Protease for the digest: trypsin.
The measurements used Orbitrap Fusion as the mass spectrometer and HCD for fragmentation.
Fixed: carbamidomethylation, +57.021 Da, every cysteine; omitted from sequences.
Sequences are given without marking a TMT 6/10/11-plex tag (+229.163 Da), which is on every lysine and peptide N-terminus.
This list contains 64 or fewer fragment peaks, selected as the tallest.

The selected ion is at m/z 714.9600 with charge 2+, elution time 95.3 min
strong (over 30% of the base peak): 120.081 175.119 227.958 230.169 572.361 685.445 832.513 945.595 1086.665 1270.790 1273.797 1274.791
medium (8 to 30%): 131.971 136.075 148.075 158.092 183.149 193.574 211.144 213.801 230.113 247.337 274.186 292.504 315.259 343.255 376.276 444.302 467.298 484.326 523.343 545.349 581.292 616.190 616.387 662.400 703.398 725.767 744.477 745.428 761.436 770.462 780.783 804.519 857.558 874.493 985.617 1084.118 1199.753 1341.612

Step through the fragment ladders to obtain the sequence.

With a charge of 2+, the precursor at m/z 714.9600 amounts to 1427.905 Da as a neutral molecule.

y series read C-terminus first; origin at water plus a proton (19.018):
y1 175.119: +156.101 = R
y2 274.186: +99.067 = V
y4 484.326: +210.140 = a gap, perhaps L/I + P
y6 744.477: +260.151 = a gap, perhaps F + L/I
y7 857.558: +113.081 = L/I
y8 985.617: +128.059 = Q
y9 1086.665: +101.048 = T
From: last y ion; to: whole peptide (MH+); difference: 342.25 = L/I with the terminal +229.16

b ions read from the N-terminal end; the starting point is a proton (1.007):
b1 343.255: +342.248 = L/I with the terminal +229.16
b2 444.302: +101.047 = T
b3 572.361: +128.059 = Q
b4 685.445: +113.084 = L/I
b5 832.513: +147.068 = F
b6 945.595: +113.082 = L/I

Combined: LTQLFL(210.140 Da)VR. These steps give only the mass of each gap. Any L could be I.

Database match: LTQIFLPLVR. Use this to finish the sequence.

PL weighs 210.137, for the gap of 210.140.
Peptide mass: 1427.907 Da (calculated).

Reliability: 99%
Ion assignments: 175.119 y1; 274.186 y2; 484.326 y4; 744.477 y6; 857.558 y7; 985.617 y8; 1086.665 y9; 343.255 b1; 444.302 b2; 572.361 b3; 685.445 b4; 832.513 b5; 945.595 b6; 158.092 y1-17; 467.298 y4-17; 315.259 a1; 804.519 a5; 183.149 LP-28 internal; 211.144 LP internal; 230.113 TQ internal; 120.081 imm F; 230.169 intact tag